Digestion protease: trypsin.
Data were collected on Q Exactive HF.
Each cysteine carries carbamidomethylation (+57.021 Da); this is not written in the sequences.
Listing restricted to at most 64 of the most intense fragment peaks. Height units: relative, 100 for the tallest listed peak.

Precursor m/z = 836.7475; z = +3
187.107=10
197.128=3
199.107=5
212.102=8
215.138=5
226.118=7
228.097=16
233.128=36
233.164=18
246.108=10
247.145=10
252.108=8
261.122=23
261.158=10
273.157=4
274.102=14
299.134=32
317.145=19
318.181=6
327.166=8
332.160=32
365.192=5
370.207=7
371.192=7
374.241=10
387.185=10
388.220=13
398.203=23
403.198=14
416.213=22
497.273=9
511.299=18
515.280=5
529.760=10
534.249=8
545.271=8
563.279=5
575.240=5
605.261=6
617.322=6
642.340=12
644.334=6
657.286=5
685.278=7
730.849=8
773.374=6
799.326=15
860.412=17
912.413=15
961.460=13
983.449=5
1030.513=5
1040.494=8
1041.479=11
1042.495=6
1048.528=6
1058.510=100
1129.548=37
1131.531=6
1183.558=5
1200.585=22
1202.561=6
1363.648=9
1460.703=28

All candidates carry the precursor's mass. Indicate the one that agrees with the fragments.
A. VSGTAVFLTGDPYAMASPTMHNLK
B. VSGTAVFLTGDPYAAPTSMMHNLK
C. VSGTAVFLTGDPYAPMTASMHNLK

Candidate B, VSGTAVFLTGDPYAAPTSMMHNLK.

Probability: 99%
Peak annotations: 187.107 b2; 197.128 int(LT-H2O); 199.107 int(PT); 215.138 int(LT); 226.118 b3-H2O; 228.097 int(SGT-H2O); 233.128 int(PY-CO); 233.164 int(FL-CO); 246.108 int(SGT); 247.145 int(VF); 252.108 int(HN); 261.122 int(PY); 261.158 int(FL); 274.102 int(TGD); 317.145 int(SGTA); 318.181 int(AVF); 327.166 b4-H2O; 332.160 int(PYA); 365.192 int(HNL); 374.241 y3; 387.185 int(LTGD); 388.220 a5; 398.203 b5-H2O; 403.198 int(PYAA); 416.213 b5; 497.273 b6-H2O; 511.299 y4; 515.280 b6; 529.760 y9²⁺; 642.340 y5; 644.334 b7-H2O; 685.278 int(PTSMMH); 730.849 y13²⁺; 773.374 y6; 860.412 y7; 961.460 y8; 1030.513 b11-H2O; 1040.494 y9-H2O; 1041.479 y9-NH3; 1048.528 b11; 1058.510 y9; 1129.548 y10; 1183.558 y11-NH3; 1200.585 y11; 1363.648 y12; 1460.703 y13